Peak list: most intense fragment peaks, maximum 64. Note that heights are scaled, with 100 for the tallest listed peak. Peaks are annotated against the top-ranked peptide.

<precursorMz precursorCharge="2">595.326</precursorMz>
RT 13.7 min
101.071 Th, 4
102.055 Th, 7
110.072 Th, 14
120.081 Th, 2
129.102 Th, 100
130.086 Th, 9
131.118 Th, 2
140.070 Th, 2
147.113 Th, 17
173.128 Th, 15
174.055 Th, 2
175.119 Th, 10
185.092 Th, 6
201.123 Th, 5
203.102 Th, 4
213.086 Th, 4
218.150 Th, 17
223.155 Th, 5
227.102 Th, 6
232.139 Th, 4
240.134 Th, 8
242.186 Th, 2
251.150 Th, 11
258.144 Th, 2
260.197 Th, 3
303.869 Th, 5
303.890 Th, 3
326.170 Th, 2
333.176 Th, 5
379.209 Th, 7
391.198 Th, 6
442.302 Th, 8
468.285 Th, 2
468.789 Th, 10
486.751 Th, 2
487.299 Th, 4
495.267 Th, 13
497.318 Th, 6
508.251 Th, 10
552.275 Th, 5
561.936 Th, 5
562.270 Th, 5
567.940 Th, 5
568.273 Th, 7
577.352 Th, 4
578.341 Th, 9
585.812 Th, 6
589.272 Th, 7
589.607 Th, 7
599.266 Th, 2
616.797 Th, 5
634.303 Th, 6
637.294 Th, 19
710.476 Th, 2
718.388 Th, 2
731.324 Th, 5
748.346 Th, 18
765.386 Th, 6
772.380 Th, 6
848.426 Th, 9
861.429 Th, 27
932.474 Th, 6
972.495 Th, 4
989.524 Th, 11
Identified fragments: imm E 102.055 | y1-H2O 129.102 | y1-NH3 130.086 | y1 147.113 | a2 173.128 | b2 201.123 | y2 218.150 | y3 333.176 | b4 442.302 | b9^2 486.751 | y9^2 495.267 | y6 634.303 | y7-NH3 731.324 | y7 748.346 | y8 861.429 | b9 972.495 | y9 989.524
Possible peptides:
#1 SLKLNTAEDAK (99%)
Theoretical neutral mass: 1188.6350 Da
Share of listed intensity explained: 50%
Backbone bonds with an ion: 7 of 10
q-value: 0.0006
Source protein: Ran GTPase-activating protein 1 (RANGAP1, P46060)
Residues the ladder does not order: S1-L2, T6-E8

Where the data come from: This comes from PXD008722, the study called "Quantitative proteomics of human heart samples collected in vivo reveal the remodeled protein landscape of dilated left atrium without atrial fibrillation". Species: Homo sapiens. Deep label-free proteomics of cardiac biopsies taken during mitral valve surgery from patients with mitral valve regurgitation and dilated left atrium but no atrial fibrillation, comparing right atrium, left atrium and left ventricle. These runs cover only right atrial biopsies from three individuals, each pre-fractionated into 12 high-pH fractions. Recorded for this sample: material: right atrium biopsy; clinical group: mitral valve regurgitation; fraction: 7. Proteolysis: trypsin. Precursors were fragmented using HCD; instrument: Q Exactive.